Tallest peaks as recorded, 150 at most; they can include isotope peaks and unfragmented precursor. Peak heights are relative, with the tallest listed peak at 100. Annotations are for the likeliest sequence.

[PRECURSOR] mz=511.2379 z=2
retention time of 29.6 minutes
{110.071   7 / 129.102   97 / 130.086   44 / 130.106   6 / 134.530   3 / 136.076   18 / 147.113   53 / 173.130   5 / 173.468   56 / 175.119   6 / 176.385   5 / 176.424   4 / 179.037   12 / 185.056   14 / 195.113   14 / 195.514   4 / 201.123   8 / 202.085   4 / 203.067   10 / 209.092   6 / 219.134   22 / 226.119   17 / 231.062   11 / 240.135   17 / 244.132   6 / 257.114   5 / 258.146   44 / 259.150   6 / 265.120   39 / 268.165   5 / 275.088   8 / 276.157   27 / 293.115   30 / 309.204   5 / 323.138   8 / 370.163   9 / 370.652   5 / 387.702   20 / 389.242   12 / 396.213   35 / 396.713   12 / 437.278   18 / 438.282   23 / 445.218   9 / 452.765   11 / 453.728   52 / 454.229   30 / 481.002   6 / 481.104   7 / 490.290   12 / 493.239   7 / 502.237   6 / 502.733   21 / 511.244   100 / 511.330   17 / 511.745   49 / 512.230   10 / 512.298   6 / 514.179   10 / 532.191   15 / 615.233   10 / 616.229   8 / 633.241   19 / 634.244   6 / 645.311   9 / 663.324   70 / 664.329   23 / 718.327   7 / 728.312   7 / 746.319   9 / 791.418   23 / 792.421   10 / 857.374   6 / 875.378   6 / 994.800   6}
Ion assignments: none
Leading candidate: none found
Precursor neutral mass: 1020.461 Da

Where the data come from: Source organism: Homo sapiens. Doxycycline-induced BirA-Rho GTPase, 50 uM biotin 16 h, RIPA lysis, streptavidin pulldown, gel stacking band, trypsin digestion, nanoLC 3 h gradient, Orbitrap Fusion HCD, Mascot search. Conditions of this sample: material: immortalized podocytes, streptavidin pulldown; treatment: BioID bait Rac1; genotype: wild type. Proteins were digested with trypsin. The instrument in this experiment was Orbitrap Fusion.